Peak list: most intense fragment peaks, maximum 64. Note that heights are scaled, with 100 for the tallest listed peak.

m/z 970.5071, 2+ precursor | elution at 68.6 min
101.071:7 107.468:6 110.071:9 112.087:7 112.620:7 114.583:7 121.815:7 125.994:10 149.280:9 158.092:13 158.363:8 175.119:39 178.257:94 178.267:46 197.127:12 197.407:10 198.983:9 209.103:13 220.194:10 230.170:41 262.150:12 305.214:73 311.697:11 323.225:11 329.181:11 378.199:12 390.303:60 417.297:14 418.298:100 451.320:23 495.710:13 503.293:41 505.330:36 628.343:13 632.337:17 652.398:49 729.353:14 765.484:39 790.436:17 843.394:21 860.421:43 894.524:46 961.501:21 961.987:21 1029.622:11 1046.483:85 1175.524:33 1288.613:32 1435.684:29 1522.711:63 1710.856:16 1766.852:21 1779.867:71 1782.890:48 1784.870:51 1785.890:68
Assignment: [+304.2071]-ISFLEGENNELQSR
Probability correct: 99%
Mods: a TMTpro tag on the N-terminus; Molecular formula: C77[13C]7H135N21[15N]2O29; Monoisotopic mass: 1938.9972 Da; Cleavages seen: 10 of 13; Source protein: Myocardial zonula adherens protein (Myzap, Q3UIJ9); Location: 395-408; Taxon: Mus musculus; Precursor neutral mass: 1939.000 Da; Residues the ladder does not order: G6-E7, L11-Q12
Fragment matches:
m/z 175.119: y(1)+
m/z 262.150: y(2)+
m/z 503.293: y(4)+
m/z 632.337: y(5)+
m/z 860.421: y(7)+
m/z 1046.483: y(9)+
m/z 1175.524: y(10)+
m/z 1288.613: y(11)+
m/z 1435.684: y(12)+
m/z 1522.711: y(13)+
m/z 418.298: b(1)+
m/z 505.330: b(2)+
m/z 652.398: b(3)+
m/z 765.484: b(4)+
m/z 894.524: b(5)+
m/z 158.092: y(1)-NH3+
m/z 729.353: y(6)-NH3+
m/z 843.394: y(7)-NH3+
m/z 390.303: a(1)+
m/z 961.501: precursor-H2O++
m/z 961.987: precursor-NH3++
m/z 329.181: int. LQS
m/z 101.071: imm(Q)
m/z 112.087: imm(R-NH3)
m/z 305.214: intact tag

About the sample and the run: Sample from Mus musculus. The sample: material: heart. Proteolytic enzyme: trypsin. Setup: Orbitrap Fusion Lumos, HCD.